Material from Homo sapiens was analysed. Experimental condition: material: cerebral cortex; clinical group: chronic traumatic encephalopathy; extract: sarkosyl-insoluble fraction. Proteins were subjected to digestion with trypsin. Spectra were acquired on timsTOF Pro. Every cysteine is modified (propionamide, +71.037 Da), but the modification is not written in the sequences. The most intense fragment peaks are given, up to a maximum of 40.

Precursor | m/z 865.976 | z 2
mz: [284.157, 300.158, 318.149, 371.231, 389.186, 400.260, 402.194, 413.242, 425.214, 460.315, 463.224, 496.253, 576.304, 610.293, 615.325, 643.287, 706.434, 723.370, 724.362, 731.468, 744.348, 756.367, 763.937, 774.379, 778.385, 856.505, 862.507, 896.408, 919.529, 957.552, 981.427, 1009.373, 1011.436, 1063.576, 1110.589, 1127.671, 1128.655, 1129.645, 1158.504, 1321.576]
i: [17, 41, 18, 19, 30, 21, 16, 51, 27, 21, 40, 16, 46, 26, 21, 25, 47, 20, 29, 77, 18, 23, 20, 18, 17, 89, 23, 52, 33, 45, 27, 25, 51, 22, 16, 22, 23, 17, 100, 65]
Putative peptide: GM(+15.99)IAGGTGITPMLQVIR (prob. 0.90)
PTMs: oxidation on M2 | Elemental formula: C74H131N21O22S2 | Calculated mass: 1729.9219 Da | Bonds covered: 5 of 16 | Species: Homo sapiens | Cleavage: one end was not made by the enzyme | Order not fixed by the main ion series: G1-M2, G5-I9, P11-R17
What each peak is:
mz,ion
318.15,b3
389.19,b4
643.29,b8-H2O
756.37,b9-H2O
763.94,y15++
774.38,b9
856.51,y7
957.55,y8